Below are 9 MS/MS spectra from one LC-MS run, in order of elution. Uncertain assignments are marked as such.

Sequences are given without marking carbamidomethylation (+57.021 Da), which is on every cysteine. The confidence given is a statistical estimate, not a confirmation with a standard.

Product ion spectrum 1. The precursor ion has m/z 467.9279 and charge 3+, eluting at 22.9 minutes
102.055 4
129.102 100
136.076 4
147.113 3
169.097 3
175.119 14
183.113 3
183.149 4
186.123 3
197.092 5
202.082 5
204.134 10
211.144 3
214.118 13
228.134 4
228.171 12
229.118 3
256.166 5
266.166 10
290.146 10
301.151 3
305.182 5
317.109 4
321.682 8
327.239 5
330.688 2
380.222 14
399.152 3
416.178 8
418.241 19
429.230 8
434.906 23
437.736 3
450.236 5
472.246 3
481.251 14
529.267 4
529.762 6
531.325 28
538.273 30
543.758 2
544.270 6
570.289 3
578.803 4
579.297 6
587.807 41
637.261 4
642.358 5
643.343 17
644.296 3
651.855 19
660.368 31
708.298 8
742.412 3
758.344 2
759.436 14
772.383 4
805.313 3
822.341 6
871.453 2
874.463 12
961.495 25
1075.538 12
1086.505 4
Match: VKVNSDVELKDR
Assignment confidence: near certain
Competing matches: -
Protein: Small ribosomal subunit protein uS5 (rpsE, A0A1P8JJQ5)
Peak labels:
175.119,y1+
290.146,y2+
418.241,y3+
531.325,y4+
266.166,y4++
660.368,y5+
330.688,y5++
759.436,y6+
380.222,y6++
874.463,y7+
437.736,y7++
961.495,y8+
481.251,y8++
1075.538,y9+
538.273,y9++
587.807,y10++
651.855,y11++
434.906,y11+++
228.171,b2+
327.239,b3+
643.343,b6+
742.412,b7+
871.453,b8+
642.358,y5-H2O+
321.682,y5-H2O++
472.246,y8-H2O++
529.267,y9-H2O++
529.762,y9-NH3++
578.803,y10-H2O++
579.297,y10-NH3++
211.144,b2-NH3+
186.123,VN-CO internal
202.082,NS internal
214.118,VN internal
229.118,VE internal
301.151,VNS internal
317.109,NSD internal
416.178,VNSD internal
102.055,E immonium

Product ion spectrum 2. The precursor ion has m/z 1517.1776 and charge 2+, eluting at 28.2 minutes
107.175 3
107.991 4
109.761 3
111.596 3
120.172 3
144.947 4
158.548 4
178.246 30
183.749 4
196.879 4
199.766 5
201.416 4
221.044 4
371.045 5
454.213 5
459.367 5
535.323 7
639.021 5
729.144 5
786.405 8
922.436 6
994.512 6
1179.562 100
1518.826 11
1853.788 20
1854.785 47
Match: QRTM(ox)TSTENHRSYFDWGCNMQVIR
Assignment confidence: toss-up
Competing matches: QRTMTSTENHRSYFDWGCNM(ox)QVIR [long shot]
Peak labels (top candidate):
1853.788,b15-NH3+

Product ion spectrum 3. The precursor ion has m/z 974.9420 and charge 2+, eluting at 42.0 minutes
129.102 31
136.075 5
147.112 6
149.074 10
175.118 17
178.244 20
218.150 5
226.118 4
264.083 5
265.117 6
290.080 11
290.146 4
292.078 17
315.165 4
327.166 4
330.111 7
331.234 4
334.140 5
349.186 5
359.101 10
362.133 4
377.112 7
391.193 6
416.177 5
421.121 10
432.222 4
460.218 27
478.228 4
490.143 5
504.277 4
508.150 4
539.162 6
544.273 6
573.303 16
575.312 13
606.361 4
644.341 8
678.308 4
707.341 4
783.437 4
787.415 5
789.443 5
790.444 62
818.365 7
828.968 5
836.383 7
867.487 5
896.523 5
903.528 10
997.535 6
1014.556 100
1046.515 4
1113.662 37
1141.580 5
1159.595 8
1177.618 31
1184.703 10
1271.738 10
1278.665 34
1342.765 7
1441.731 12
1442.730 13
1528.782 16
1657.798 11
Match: MCESYTYPQTLALTDR
Assignment confidence: near certain
Competing matches: -
Peak labels:
175.118,y1+
290.146,y2+
391.193,y3+
504.277,y4+
575.312,y5+
789.443,y7+
1014.556,y9+
1177.618,y10+
1278.665,y11+
1441.731,y12+
1657.798,y14+
292.078,b2+
421.121,b3+
508.150,b4+
997.535,y9-NH3+
490.143,b4-H2O+
264.083,a2+
226.118,PQ internal
265.117,YT internal
290.080,CE internal
327.166,PQT internal
359.101,CES-H2O internal
377.112,CES internal
136.075,Y immonium
1442.730,y12+ M+1

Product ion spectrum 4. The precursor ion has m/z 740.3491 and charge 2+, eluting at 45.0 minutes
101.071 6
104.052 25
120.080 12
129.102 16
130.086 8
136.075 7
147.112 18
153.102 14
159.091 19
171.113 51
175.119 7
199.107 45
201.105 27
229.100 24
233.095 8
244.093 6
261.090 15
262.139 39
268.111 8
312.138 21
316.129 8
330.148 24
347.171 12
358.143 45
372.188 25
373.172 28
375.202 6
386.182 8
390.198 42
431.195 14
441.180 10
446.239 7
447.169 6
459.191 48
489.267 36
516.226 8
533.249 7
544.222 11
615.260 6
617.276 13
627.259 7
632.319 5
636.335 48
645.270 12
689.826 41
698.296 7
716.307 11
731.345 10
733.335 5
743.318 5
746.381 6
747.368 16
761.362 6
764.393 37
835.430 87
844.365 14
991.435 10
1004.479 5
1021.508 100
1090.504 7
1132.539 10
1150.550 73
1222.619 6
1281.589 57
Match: TPMEWAQFVQDK
Assignment confidence: near certain
Competing matches: -
Peak labels:
147.112,y1+
262.139,y2+
390.198,y3+
489.267,y4+
636.335,y5+
764.393,y6+
835.430,y7+
1021.508,y8+
1150.550,y9+
1281.589,y10+
689.826,y11++
199.107,b2+
330.148,b3+
459.191,b4+
645.270,b5+
716.307,b6+
844.365,b7+
991.435,b8+
1090.504,b9+
129.102,y1-H2O+
130.086,y1-NH3+
372.188,y3-H2O+
373.172,y3-NH3+
746.381,y6-H2O+
747.368,y6-NH3+
1004.479,y8-NH3+
1132.539,y9-H2O+
312.138,b3-H2O+
441.180,b4-H2O+
627.259,b5-H2O+
698.296,b6-H2O+
171.113,a2+
431.195,a4+
617.276,a5+
731.345,precursor-H2O++
201.105,PM-CO internal
229.100,PM internal
233.095,ME-CO internal
244.093,QD internal
261.090,ME internal
316.129,EW internal
347.171,AQF internal
358.143,PME internal
375.202,QFV internal
386.182,WAQ internal
446.239,AQFV internal
447.169,MEW internal
533.249,WAQF internal
544.222,PMEW internal
615.260,PMEWA internal
743.318,PMEWAQ internal
101.071,Q immonium
104.052,M immonium
120.080,F immonium
159.091,W immonium

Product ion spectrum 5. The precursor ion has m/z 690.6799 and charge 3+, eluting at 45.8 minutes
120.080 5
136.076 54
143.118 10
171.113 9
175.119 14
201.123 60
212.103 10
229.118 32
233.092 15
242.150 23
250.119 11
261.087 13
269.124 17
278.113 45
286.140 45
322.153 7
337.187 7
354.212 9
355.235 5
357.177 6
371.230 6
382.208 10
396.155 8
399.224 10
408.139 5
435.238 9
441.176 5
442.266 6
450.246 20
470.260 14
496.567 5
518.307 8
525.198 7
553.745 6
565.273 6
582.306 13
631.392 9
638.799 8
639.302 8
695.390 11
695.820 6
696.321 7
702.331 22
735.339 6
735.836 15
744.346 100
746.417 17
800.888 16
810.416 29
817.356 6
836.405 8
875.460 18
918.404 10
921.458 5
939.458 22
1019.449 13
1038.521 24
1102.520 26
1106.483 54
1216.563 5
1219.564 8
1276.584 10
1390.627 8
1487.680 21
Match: DIGIALPNGISTTDHDGFAR
Assignment confidence: near certain
Competing matches: -
Peak labels:
175.119,y1+
450.246,y4+
565.273,y5+
702.331,y6+
817.356,y7+
918.404,y8+
1019.449,y9+
1106.483,y10+
553.745,y10++
1219.564,y11+
1276.584,y12+
638.799,y12++
1390.627,y13+
695.820,y13++
1487.680,y14+
744.346,y14++
800.888,y15++
836.405,y16++
921.458,y18++
229.118,b2+
286.140,b3+
399.224,b4+
470.260,b5+
735.339,y14-H2O++
735.836,y14-NH3++
939.458,b19-H2O++
201.123,a2+
371.230,a4+
442.266,a5+
143.118,IG-CO internal
171.113,IG internal
212.103,PN internal
242.150,GIA internal
269.124,PNG internal
355.235,IGIA internal
382.208,LPNG internal
120.080,F immonium
639.302,y12++ M+1
696.321,y13++ M+1
Apparently also in the isolation window: YNYEDLFIM(ox)R/2 at m/z 690.32, with b2+ 278.113, y2+ 322.153, y3+ 435.238, b3+ 441.176, y4+ 582.306, y5+ 695.390, y6+ 810.416, y8+ 1102.520, y9+ 1216.563

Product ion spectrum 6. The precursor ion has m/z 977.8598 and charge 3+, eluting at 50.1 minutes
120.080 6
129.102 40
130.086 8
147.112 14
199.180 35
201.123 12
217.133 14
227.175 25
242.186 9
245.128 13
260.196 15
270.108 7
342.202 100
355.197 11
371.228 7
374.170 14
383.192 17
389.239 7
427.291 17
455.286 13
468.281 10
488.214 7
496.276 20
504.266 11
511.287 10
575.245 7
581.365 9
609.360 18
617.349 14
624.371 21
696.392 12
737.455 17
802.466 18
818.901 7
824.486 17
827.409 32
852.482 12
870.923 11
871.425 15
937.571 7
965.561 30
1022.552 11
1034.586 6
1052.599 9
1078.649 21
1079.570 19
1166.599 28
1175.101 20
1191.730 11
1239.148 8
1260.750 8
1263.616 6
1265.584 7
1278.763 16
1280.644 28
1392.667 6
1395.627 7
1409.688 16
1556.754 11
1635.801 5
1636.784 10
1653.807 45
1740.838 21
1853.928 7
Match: IIDIKPDGLLLSPFENSGGYGKLDEIK
Assignment confidence: near certain
Competing matches: -
Peak labels:
147.112,y1+
260.196,y2+
389.239,y3+
504.266,y4+
617.349,y5+
802.466,y7+
1022.552,y9+
1079.570,y10+
1166.599,y11+
1280.644,y12+
1409.688,y13+
1556.754,y14+
1653.807,y15+
827.409,y15++
1740.838,y16+
870.923,y16++
1853.928,y17+
1175.101,y22++
1239.148,y23++
227.175,b2+
342.202,b3+
455.286,b4+
852.482,b8+
965.561,b9+
1078.649,b10+
1191.730,b11+
1278.763,b12+
129.102,y1-H2O+
130.086,y1-NH3+
242.186,y2-H2O+
371.228,y3-H2O+
1263.616,y12-NH3+
1392.667,y13-NH3+
1635.801,y15-H2O+
1636.784,y15-NH3+
818.901,y15-NH3++
1260.750,b12-H2O+
199.180,a2+
427.291,a4+
824.486,a8+
937.571,a9+
201.123,LS internal
217.133,PF-CO internal
245.128,PF internal
270.108,PDG internal
374.170,PFE internal
383.192,PDGL internal
488.214,PFEN internal
496.276,PDGLL internal
575.245,PFENS internal
609.360,PDGLLL internal
120.080,F immonium
871.425,y16++ M+1

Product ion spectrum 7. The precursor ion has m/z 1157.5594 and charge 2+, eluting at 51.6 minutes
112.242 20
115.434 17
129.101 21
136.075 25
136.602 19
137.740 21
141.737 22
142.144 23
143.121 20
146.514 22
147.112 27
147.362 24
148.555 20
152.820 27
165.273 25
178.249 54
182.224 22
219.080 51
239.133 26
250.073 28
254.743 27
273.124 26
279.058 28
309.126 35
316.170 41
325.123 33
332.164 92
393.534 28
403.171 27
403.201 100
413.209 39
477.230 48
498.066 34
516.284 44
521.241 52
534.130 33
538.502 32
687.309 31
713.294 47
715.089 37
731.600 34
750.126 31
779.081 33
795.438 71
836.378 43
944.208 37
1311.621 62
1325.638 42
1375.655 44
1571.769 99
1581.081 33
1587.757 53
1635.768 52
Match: M(ox)ALALYPVSM(ox)QQIMDIADSGK
Assignment confidence: very likely
Competing matches: -
Peak labels:
147.112,y1+
477.230,y5+
836.378,y8+
1635.768,y15+
219.080,b2+
332.164,b3+
403.201,b4+
516.284,b5+
129.101,y1-H2O+
1375.655,y13-CH4SO+
1571.769,y15-CH4SO+
687.309,PVSM(ox)QQ internal
136.075,Y immonium

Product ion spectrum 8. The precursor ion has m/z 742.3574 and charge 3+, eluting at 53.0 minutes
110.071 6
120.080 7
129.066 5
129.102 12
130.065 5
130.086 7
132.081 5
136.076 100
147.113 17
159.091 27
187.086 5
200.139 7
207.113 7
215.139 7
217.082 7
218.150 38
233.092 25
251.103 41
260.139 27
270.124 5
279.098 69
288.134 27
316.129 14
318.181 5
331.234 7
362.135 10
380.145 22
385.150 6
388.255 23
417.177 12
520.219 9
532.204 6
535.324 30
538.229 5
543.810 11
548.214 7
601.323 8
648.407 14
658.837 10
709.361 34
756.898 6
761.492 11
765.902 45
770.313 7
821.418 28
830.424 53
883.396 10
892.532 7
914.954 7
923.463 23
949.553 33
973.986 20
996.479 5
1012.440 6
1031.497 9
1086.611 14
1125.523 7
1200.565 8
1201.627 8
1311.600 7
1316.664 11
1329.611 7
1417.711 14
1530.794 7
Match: YDTWELTDDHGMLIFGIAK
Assignment confidence: near certain
Competing matches: -
Peak labels:
147.113,y1+
218.150,y2+
331.234,y3+
388.255,y4+
535.324,y5+
648.407,y6+
761.492,y7+
892.532,y8+
949.553,y9+
1086.611,y10+
543.810,y10++
601.323,y11++
1316.664,y12+
658.837,y12++
1417.711,y13+
709.361,y13++
1530.794,y14+
765.902,y14++
830.424,y15++
923.463,y16++
973.986,y17++
1031.497,y18++
279.098,b2+
380.145,b3+
129.102,y1-H2O+
130.086,y1-NH3+
200.139,y2-H2O+
756.898,y14-H2O++
821.418,y15-H2O++
914.954,y16-NH3++
362.135,b3-H2O+
548.214,b4-H2O+
251.103,a2+
215.139,LT internal
217.082,DT internal
260.139,TW-CO internal
270.124,TW-H2O internal
288.134,TW internal
316.129,WE internal
318.181,IFG internal
417.177,TWE internal
532.204,DTWE internal
110.071,H immonium
120.080,F immonium
136.076,Y immonium
159.091,W immonium

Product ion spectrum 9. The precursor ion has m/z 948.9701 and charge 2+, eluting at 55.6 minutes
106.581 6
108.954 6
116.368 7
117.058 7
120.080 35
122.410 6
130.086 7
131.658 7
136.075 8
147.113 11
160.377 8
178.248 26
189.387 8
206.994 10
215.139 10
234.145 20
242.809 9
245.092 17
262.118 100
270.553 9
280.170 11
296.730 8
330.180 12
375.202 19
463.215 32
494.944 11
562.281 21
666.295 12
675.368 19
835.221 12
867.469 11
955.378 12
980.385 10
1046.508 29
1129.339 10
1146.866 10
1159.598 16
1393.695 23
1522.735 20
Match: FNIESFIDQQLVNDSK
Assignment confidence: near certain
Competing matches: -
Protein: Uncharacterized protein (CLI71_10700, A0A2A6ECW1)
Peak labels:
147.113,y1+
234.145,y2+
463.215,y4+
562.281,y5+
675.368,y6+
1046.508,y9+
1159.598,y10+
1393.695,y12+
1522.735,y13+
262.118,b2+
375.202,b3+
130.086,y1-NH3+
245.092,b2-NH3+
120.080,F immonium

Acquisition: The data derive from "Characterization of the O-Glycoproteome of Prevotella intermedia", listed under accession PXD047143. Sampled organism(s): Prevotella intermedia ATCC 25611 = DSM 20706. Conditions of this sample: strain: ATCC 25611. The proteins had been digested by trypsin. Measurements were performed with Orbitrap Fusion Lumos as the instrument.